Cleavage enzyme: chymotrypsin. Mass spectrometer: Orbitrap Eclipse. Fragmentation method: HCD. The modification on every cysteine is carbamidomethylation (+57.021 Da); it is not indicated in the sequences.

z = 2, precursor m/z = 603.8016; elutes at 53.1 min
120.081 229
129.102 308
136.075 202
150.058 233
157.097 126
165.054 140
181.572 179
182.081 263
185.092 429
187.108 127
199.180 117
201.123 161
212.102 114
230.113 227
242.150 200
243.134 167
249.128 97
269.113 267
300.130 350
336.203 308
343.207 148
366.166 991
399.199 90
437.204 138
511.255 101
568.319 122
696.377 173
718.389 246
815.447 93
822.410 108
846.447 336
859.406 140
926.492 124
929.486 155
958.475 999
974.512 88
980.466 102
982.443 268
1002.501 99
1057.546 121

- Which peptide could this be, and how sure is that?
  1) VSRPQQFDVM (prob. 0.99)

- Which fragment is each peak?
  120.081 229 immonium F
129.102 308 unassigned
136.075 202 unassigned
150.058 233 y1+
157.097 126 unassigned
165.054 140 unassigned
181.572 179 unassigned
182.081 263 unassigned
185.092 429 unassigned
187.108 127 b2+
199.180 117 unassigned
201.123 161 unassigned
212.102 114 unassigned
230.113 227 unassigned
242.150 200 unassigned
243.134 167 unassigned
249.128 97 y2+
269.113 267 unassigned
300.130 350 unassigned
336.203 308 unassigned
343.207 148 b3+
366.166 991 unassigned
399.199 90 unassigned
437.204 138 unassigned
511.255 101 unassigned
568.319 122 b5+
696.377 173 b6+
718.389 246 unassigned
815.447 93 unassigned
822.410 108 unassigned
846.447 336 unassigned
859.406 140 unassigned
926.492 124 unassigned
929.486 155 unassigned
958.475 999 b8+
974.512 88 unassigned
980.466 102 unassigned
982.443 268 unassigned
1002.501 99 unassigned
1057.546 121 b9+

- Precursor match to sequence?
  Calculation gives m/z 603.8004, hence an error of +1.9 ppm.

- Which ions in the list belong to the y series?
  y1 and y2.

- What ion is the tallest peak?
  m/z 958.475 is assigned as b8+, that is, the first 8 residues (VSRPQQFD), charge 1+.

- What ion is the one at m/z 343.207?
  m/z 343.207 is due to b3+, that is, the first 3 residues (VSR), charge 1+.